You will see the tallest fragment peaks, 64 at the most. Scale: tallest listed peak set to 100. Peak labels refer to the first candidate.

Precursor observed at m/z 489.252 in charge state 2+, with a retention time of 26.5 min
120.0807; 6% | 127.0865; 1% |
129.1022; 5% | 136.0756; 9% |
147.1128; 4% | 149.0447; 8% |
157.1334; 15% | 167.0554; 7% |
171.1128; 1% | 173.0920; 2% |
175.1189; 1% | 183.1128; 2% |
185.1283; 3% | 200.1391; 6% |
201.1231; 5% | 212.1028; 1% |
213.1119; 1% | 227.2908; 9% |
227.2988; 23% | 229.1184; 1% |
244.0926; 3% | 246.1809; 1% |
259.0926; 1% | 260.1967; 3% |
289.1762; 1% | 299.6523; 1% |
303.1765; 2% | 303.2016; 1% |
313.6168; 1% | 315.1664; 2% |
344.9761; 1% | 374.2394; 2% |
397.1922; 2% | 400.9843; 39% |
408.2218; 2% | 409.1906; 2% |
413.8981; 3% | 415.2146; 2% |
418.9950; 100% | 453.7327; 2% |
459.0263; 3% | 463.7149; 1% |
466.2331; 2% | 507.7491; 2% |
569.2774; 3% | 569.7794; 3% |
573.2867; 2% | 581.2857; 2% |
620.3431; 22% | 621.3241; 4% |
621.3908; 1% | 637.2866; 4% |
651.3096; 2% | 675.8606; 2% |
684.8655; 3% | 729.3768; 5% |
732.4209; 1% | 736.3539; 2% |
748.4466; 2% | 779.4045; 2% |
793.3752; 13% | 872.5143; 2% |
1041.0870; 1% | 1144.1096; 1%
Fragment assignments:
  147.1128 y(1) +K
  260.1967 y(2) +L
  637.2866 y(5) +M(ox)DD
  736.3539 y(6) +V
  793.3752 y(7) +G
  397.1922 y(7)++
  453.7327 y(8)++ +L
  185.1283 b(2) +AL
  129.1022 y(1)-H2O
  573.2867 y(5)-CH4SO
  729.3768 y(7)-CH4SO
  157.1334 a(2)
Peptide candidates:
1. ALGVM(ox)DDLK (0.90)
Modified residues: oxidation on M5 | Monoisotopic mass: 976.4899 Da | Bonds covered: 6 of 8 | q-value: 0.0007 | From protein: Alpha-1,3-mannosyl-glycoprotein 2-beta-N-acetylglucosaminyltransferase (MGAT1, P26572) | Position in protein: 400-408 | Taxon: Homo sapiens | Measured neutral mass: 976.489 Da

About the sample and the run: The sample was obtained from Homo sapiens. The proteins were cleaved with trypsin. The spectra come from Orbitrap Exploris 480, and fragmentation was by HCD.